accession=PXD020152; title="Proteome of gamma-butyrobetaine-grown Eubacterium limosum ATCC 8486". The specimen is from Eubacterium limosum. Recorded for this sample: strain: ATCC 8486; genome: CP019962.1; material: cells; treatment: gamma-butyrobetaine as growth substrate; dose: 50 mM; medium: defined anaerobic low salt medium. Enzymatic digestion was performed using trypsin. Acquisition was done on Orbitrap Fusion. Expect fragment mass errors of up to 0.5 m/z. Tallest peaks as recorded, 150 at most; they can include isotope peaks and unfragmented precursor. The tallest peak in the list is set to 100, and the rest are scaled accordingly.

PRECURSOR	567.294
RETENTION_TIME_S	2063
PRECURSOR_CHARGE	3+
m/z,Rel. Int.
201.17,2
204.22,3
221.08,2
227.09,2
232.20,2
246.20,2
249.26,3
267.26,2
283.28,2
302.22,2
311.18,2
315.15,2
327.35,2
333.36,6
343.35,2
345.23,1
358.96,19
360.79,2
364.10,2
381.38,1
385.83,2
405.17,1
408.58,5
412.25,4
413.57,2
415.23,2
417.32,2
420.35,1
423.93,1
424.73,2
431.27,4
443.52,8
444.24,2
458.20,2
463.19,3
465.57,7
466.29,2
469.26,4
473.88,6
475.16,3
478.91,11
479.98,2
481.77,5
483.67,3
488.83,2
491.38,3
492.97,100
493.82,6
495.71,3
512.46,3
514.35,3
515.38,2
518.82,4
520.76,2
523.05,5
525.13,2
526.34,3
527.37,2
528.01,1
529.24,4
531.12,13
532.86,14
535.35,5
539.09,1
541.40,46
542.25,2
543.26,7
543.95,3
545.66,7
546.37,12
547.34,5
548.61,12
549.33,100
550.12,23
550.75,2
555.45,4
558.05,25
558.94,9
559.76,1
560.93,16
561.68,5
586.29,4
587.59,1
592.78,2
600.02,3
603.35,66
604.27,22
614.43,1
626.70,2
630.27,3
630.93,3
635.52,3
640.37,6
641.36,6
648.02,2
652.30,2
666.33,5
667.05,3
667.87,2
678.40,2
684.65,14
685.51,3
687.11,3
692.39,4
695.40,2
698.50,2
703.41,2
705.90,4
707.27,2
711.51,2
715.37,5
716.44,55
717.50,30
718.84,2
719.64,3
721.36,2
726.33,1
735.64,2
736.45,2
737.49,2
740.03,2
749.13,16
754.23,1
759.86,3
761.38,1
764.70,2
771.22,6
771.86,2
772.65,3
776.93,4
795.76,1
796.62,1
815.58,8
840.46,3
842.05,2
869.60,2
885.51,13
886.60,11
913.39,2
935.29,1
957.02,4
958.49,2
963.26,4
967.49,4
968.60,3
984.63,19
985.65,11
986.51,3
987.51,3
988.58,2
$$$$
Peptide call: PNVTEVMNVIGNVEGK (confidence 0.99)
PTMs: none
Chemical formula: C72H122N20O25S
Bond coverage: 9 of 15
Explained peaks:
492.97  b9^2
549.33  b10^2
603.35  y6
716.44  y7
541.40  b5
717.50  y7+i
604.27  y6+i
358.96  y7^2
984.63  b9
749.13  b14^2
684.65  b13^2
885.51  b8
531.12  y10^2
546.37  y5
985.65  b9+i
815.58  y8
640.37  b6
547.34  y5+i
412.25  b4
204.22  y2
542.25  b5+i
283.28  a3
698.50  y7-18